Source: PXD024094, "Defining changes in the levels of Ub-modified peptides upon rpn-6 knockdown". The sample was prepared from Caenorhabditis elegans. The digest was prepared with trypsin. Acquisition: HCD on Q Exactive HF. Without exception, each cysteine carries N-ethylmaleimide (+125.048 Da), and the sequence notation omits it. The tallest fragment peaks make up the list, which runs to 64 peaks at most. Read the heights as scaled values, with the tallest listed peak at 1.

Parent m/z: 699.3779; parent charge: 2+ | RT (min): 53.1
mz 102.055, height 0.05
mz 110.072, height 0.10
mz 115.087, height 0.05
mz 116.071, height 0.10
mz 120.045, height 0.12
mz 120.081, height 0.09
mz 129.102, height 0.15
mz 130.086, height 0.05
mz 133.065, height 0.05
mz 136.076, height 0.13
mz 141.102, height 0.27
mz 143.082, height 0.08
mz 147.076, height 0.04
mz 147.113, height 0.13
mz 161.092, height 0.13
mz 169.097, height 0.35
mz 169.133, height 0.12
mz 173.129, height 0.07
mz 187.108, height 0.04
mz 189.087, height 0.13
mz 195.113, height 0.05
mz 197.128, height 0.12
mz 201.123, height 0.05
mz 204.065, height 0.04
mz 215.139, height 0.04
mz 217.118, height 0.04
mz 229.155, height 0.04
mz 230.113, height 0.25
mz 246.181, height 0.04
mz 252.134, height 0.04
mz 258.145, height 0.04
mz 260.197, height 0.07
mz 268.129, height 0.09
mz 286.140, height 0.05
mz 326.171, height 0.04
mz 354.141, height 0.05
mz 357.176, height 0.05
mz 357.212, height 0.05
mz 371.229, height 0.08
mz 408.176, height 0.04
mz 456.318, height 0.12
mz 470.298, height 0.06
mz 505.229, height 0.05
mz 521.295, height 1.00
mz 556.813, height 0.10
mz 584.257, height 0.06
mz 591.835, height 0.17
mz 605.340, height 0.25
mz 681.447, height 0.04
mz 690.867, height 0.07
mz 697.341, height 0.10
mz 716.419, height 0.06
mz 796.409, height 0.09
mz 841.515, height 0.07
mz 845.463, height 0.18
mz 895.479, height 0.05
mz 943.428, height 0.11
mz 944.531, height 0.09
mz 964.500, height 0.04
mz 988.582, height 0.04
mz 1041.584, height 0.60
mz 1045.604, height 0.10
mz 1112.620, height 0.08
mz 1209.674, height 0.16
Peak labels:
y1	147.11
y2	246.18
y6	716.42
y7	845.46
y8	944.53
y9	1041.58
y9++	521.30
y10	1112.62
y10++	556.81
y11	1209.67
y11++	605.34
b2	189.09
b3	286.14
b4	357.18
y1-H2O	129.10
y1-NH3	130.09
y2-NH3	229.16
b3-H2O	268.13
a2	161.09
a3	258.15
parent-NH3++	690.87
int. PA-CO	141.10
int. PA	169.10
int. PV-CO	169.13
int. PV	197.13
int. PVE	326.17
int. PVEEE	584.26
int. PVEEEI	697.34
imm E	102.06
Assignment: STPAPVEEEIVVK
Estimated probability: 99%
Alternatives: none close
PTMs: none | Molecular formula: C62H104N14O22 | Calculated mass: 1396.7450 Da | Precursor error: -2.7 ppm | Share of listed intensity explained: 64% | Bonds covered: 8 of 12 | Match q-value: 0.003 | From protein: Nucleolar protein 16 (CELE_F49E2.5, A0A4V0IKJ7) | Position in protein: 168-180 | Order not fixed by the main ion series: S1-T2, E8-V11